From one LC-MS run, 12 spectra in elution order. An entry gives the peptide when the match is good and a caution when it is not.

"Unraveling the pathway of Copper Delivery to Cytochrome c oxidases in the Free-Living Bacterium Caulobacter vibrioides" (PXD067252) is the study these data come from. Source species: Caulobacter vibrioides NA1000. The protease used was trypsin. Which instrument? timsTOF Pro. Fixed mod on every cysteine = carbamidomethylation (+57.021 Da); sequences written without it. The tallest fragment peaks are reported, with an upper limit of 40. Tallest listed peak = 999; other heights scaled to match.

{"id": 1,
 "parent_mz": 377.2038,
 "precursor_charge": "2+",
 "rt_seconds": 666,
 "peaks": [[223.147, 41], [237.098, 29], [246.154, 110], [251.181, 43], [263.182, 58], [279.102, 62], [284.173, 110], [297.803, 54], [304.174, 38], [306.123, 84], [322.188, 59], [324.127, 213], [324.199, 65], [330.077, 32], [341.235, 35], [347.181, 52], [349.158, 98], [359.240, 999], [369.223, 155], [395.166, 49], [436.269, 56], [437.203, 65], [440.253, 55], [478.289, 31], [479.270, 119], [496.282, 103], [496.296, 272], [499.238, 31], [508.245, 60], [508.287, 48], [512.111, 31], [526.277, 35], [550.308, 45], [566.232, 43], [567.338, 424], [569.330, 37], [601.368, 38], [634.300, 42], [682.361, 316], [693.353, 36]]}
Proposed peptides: {"ADHALAR": "confident"}
Modifications: none; Precursor error: +0.1 ppm; Matched intensity: 58%; Bond coverage: 5 of 6; Taxon: Caulobacter vibrioides; Precursor neutral mass: 752.393 Da
Explained peaks: y2 = 246.15, y5++ = 284.17, b3-H2O = 306.12, internal HAL = 322.19, b3 = 324.13, y3 = 359.24, b4 = 395.17, b5 = 508.25, y5-NH3 = 550.31, y5 = 567.34, y6 = 682.36

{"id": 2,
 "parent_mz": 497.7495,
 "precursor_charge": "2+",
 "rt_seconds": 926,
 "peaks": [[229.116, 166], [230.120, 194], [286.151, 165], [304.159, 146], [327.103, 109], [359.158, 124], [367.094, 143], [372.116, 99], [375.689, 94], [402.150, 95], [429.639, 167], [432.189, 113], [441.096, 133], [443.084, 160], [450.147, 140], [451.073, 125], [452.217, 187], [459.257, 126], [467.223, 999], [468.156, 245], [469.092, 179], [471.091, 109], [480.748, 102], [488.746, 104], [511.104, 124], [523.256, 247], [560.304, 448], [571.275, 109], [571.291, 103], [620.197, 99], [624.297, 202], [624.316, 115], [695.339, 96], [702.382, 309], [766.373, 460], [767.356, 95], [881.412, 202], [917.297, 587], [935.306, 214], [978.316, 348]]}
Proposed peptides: {"LDAATASM[+15.9949]AK": "confident"}
Modifications: oxidation on M8; Precursor error: +4.4 ppm; Matched intensity: 33%; Bond coverage: 6 of 9; Taxon: Caulobacter vibrioides; Precursor neutral mass: 993.484 Da
Explained peaks: b2 = 229.12, internal DAAT = 359.16, y4 = 452.22, y5-CH4SO = 459.26, p-H2O++ = 488.75, y5 = 523.26, y6-CH4SO = 560.30, y6 = 624.30, y7 = 695.34, y8-CH4SO = 702.38, y8 = 766.37, y9 = 881.41

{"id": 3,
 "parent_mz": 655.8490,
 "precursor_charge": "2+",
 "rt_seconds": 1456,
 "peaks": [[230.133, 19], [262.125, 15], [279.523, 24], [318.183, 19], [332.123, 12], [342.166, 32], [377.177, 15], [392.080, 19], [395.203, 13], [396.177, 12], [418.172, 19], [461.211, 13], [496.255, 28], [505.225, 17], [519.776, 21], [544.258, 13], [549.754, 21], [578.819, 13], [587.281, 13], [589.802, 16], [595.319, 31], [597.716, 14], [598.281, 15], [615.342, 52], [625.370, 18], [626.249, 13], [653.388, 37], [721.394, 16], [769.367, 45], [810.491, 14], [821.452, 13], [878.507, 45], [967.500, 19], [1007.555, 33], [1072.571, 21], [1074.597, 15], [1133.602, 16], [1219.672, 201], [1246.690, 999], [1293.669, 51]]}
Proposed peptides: {"M[+15.9949]REAVIVSYAR": "fairly confident"}
Modifications: oxidation on M1; Precursor error: +1.7 ppm; Matched intensity: 8%; Bond coverage: 4 of 10; Taxon: Caulobacter vibrioides; Precursor neutral mass: 1309.683 Da
Explained peaks: y4 = 496.26, y5 = 595.32, y8 = 878.51, y9 = 1007.56, b10-CH4SO = 1072.57

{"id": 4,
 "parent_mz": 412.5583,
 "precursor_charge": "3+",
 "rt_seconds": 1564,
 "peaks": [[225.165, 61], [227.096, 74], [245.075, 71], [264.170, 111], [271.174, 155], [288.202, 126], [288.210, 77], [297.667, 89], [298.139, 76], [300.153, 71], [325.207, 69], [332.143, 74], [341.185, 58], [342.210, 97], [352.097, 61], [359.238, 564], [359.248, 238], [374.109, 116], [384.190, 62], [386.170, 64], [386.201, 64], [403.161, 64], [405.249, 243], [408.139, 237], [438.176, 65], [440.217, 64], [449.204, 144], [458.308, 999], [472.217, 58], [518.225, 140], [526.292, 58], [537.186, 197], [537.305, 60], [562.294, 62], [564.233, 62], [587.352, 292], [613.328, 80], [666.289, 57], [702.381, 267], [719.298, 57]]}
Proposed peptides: {"HDLPWIAVER": "tentative"}
Precursor neutral mass: 1234.653 Da
Explained peaks: y3-NH3 = 386.20, y5 = 587.35

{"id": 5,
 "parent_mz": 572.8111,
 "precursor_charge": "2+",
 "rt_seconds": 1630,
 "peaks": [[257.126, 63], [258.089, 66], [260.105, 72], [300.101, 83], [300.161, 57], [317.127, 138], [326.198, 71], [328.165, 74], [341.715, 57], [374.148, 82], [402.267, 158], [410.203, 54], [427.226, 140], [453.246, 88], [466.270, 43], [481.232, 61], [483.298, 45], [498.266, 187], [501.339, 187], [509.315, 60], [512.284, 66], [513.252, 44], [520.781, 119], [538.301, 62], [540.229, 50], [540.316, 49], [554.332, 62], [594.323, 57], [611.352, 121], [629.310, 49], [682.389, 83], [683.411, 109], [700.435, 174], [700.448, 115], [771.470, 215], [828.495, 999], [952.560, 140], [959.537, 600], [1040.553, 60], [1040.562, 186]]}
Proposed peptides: {"NAMGAQAVALAK": "confident"}
Modifications: none; Precursor error: +0.5 ppm; Matched intensity: 56%; Bond coverage: 6 of 11; Taxon: Caulobacter vibrioides; Precursor neutral mass: 1143.608 Da
Explained peaks: internal GAQ = 257.13, internal AMG = 260.11, b3-NH3 = 300.10, b3 = 317.13, b4 = 374.15, y4 = 402.27, y5 = 501.34, y7-NH3 = 683.41, y7 = 700.44, y8 = 771.47, y9 = 828.50, y10 = 959.54

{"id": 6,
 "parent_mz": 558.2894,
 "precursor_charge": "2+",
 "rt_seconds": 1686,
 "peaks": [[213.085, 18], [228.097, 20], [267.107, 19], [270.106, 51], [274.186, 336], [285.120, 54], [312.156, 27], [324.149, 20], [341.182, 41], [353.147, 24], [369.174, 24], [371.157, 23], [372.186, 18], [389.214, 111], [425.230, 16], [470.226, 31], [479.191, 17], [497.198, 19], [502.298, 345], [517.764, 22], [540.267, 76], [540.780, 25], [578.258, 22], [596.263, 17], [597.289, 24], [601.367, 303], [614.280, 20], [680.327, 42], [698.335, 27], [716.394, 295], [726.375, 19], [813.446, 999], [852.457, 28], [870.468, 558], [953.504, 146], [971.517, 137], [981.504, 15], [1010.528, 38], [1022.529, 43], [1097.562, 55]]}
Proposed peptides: {"GSTGPDVIDVR": "confident"}
Modifications: none; Precursor error: +2.1 ppm; Matched intensity: 88%; Bond coverage: 8 of 10; Taxon: Caulobacter vibrioides; Precursor neutral mass: 1114.564 Da
Explained peaks: internal PD = 213.09, b3-H2O = 228.10, internal GPD = 270.11, y2 = 274.19, b4-H2O = 285.12, internal PDV = 312.16, internal GPDV = 369.17, internal TGPD = 371.16, y3-NH3 = 372.19, y3 = 389.21, b6-H2O = 497.20, y4 = 502.30, internal PDVID = 540.27, b7-H2O = 596.26, y5 = 601.37, b7 = 614.28, y6 = 716.39, y7 = 813.45, y8-H2O = 852.46, y8 = 870.47, y9-H2O = 953.50, y9 = 971.52

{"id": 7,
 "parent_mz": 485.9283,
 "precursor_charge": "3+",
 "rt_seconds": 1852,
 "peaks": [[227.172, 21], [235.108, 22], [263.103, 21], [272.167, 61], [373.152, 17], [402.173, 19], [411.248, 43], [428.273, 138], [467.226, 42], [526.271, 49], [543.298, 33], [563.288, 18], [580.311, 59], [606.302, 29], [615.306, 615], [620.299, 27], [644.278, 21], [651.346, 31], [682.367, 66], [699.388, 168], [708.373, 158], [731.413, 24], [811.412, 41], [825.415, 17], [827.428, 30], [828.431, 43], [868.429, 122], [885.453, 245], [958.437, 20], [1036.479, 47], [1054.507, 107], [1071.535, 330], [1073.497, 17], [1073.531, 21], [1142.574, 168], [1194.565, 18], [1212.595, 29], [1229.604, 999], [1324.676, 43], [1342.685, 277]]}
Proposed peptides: {"LLSAWGEGVDRPR": "confident"}
Modifications: none; Precursor error: +0.0 ppm; Matched intensity: 85%; Bond coverage: 10 of 12; Taxon: Caulobacter vibrioides; Precursor neutral mass: 1454.763 Da
Explained peaks: b2 = 227.17, y2 = 272.17, internal WGE = 373.15, y3-NH3 = 411.25, y3 = 428.27, y4-NH3 = 526.27, y4 = 543.30, y11-H2O++ = 606.30, y11++ = 615.31, y6-NH3 = 682.37, y6 = 699.39, y7-NH3 = 811.41, y7 = 828.43, y8-NH3 = 868.43, y8 = 885.45, y9-NH3 = 1054.51, y9 = 1071.54, y10 = 1142.57, y11 = 1229.60, y12-H2O = 1324.68, y12 = 1342.69

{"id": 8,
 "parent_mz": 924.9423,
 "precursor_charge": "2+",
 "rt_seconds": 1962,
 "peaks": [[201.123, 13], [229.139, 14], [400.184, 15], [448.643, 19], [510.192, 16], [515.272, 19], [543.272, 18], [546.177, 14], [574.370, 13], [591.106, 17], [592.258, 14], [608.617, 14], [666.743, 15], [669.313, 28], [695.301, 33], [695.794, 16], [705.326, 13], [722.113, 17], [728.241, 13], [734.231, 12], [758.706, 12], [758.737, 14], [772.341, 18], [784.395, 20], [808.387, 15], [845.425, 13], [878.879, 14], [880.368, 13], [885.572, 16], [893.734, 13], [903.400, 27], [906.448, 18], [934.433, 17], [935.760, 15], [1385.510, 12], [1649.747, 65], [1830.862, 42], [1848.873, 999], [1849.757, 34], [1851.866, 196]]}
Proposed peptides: {"KAPVMEGAMSFANPQDR": "tentative"}
Precursor neutral mass: 1847.870 Da
Explained peaks: b8 = 784.40, y8 = 934.43, y15 = 1649.75, p = 1848.87

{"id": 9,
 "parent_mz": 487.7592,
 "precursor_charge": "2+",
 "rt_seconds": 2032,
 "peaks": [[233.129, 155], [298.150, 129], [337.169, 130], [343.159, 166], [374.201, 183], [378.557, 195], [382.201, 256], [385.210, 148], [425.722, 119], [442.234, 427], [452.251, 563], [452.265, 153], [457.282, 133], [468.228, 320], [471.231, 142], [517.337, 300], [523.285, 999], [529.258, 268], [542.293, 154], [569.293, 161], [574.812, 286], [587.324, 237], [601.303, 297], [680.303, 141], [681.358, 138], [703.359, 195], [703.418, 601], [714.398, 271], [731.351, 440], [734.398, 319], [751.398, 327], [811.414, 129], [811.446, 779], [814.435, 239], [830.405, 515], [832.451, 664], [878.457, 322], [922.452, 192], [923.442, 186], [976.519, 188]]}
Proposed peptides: {"YPIGNWKP": "confident"}
Modifications: none; Precursor error: +1.7 ppm; Matched intensity: 20%; Bond coverage: 4 of 7; Taxon: Caulobacter vibrioides; Precursor neutral mass: 973.504 Da
Explained peaks: a2 = 233.13, b3 = 374.20, y5 = 601.30, a6 = 703.36, y6 = 714.40, b6 = 731.35, y7 = 811.45

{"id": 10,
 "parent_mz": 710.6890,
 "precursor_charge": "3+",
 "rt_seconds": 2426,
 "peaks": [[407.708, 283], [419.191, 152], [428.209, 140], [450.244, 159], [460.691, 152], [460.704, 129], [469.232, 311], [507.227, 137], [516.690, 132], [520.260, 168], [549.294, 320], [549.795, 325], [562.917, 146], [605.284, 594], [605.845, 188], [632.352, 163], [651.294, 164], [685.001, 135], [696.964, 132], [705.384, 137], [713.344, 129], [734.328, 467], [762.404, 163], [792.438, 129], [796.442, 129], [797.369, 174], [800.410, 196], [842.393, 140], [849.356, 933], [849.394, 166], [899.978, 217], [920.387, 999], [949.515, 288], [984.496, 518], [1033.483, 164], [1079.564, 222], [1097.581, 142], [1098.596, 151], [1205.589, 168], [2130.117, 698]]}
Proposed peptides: {"EKGTPAETLGLLADEVSDER": "fairly confident"}
Modifications: none; Precursor error: -1.7 ppm; Matched intensity: 59%; Bond coverage: 9 of 19; Taxon: Caulobacter vibrioides; Precursor neutral mass: 2129.045 Da
Explained peaks: b8++ = 407.71, y3 = 419.19, y8++ = 460.70, b11++ = 549.29, b11++ 13C = 549.80, y5 = 605.28, b12++ = 605.85, b13-H2O++ = 632.35, b7 = 713.34, y6 = 734.33, b8-NH3 = 797.37, y15-H2O++ = 800.41, y7 = 849.36, y8 = 920.39, b10 = 984.50, y9 = 1033.48, b11-H2O = 1079.56, b11 = 1097.58

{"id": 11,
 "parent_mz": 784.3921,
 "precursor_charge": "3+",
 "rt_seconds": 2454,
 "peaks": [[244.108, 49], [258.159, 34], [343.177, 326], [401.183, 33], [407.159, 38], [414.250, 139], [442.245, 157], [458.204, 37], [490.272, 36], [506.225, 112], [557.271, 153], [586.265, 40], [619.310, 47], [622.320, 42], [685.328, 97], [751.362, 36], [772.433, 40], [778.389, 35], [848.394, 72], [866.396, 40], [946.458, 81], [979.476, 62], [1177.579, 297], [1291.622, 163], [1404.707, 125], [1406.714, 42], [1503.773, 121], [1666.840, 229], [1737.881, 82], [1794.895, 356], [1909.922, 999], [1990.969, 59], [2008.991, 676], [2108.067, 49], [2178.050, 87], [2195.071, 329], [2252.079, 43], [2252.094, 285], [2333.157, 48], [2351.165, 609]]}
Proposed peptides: {"VGWVDGAYVLNPTLDEMKESK": "confident"}
Modifications: none; Precursor error: +1.3 ppm; Matched intensity: 92%; Bond coverage: 15 of 20; Taxon: Caulobacter vibrioides; Precursor neutral mass: 2350.154 Da
Explained peaks: internal GW = 244.11, b3 = 343.18, internal WVD = 401.18, internal DGAY = 407.16, a4 = 414.25, b4 = 442.25, internal GWVD = 458.20, b5 = 557.27, y5 = 622.32, b7 = 685.33, y6 = 751.36, p-H2O+++ = 778.39, b8 = 848.39, y7 = 866.40, y17-H2O++ = 946.46, y8 = 979.48, y10 = 1177.58, y11 = 1291.62, y12 = 1404.71, y13 = 1503.77, y14 = 1666.84, y15 = 1737.88, y16 = 1794.90, y17 = 1909.92, y18-H2O = 1990.97, y18 = 2008.99, y19-NH3 = 2178.05, y19 = 2195.07, y20 = 2252.09, p = 2351.17

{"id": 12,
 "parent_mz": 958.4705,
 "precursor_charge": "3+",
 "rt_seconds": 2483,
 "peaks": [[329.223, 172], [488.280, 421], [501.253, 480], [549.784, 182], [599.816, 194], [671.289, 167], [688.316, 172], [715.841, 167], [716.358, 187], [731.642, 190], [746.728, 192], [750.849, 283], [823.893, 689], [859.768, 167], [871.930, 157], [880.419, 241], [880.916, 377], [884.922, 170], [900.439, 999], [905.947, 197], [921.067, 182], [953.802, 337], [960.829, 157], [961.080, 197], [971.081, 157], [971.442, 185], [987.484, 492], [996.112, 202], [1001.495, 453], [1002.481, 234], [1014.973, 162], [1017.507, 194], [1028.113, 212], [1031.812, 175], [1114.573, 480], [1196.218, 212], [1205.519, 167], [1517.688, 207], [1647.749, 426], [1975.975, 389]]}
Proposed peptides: {"DYIAAVGDHGVGFQSEILTPEDAALER": "tentative"}
Precursor neutral mass: 2872.390 Da
Explained peaks: y4 = 488.28, y9++ = 501.25, b14++ = 715.84, b15-NH3++ = 750.85, b17++ = 880.42, b17++ 13C = 880.92, y8 = 900.44, b19++ = 987.48, y9 = 1001.50, y10 = 1114.57, b15 = 1517.69